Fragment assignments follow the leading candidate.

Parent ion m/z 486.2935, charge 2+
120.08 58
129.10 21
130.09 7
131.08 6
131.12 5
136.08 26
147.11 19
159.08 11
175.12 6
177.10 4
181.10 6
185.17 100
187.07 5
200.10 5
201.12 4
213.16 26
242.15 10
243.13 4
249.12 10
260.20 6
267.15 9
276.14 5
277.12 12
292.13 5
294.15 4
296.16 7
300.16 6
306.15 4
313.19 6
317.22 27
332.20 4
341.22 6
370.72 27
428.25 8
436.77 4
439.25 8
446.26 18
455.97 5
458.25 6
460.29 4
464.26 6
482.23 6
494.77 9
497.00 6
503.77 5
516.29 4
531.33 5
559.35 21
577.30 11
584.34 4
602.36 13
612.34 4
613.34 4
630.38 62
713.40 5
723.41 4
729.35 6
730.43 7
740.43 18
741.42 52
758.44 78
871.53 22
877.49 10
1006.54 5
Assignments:
mz,ion
147.11,y1 +K
260.20,y2 +L
317.22,y3 +G
446.26,y4 +E
559.35,y5 +L
630.38,y6 +A
758.44,y7 +Q
871.53,y8 +L
213.16,b2 +VL
341.22,b3 +Q
129.10,y1-H2O
130.09,y1-NH3
428.25,y4-H2O
740.43,y7-H2O
741.42,y7-NH3
370.72,y7-H2O 2+
185.17,a2
159.08,internal EG-CO
187.07,internal EG
200.10,internal QA
242.15,internal LQ
243.13,internal LE
300.16,internal LEG
313.19,internal LQA
Matches:
  VLQALEGLK via the M+1 peak: probable, 90%
Formula: C44H79N11O13
Calculated mass: 969.5859 Da
Share of listed intensity explained: 64%
Backbone bonds with an ion: 8 of 8
Measured neutral mass: 970.572 Da (M+1 peak)

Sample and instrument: Material from Homo sapiens was analysed. The protease here was trypsin. Fragmentation type: HCD.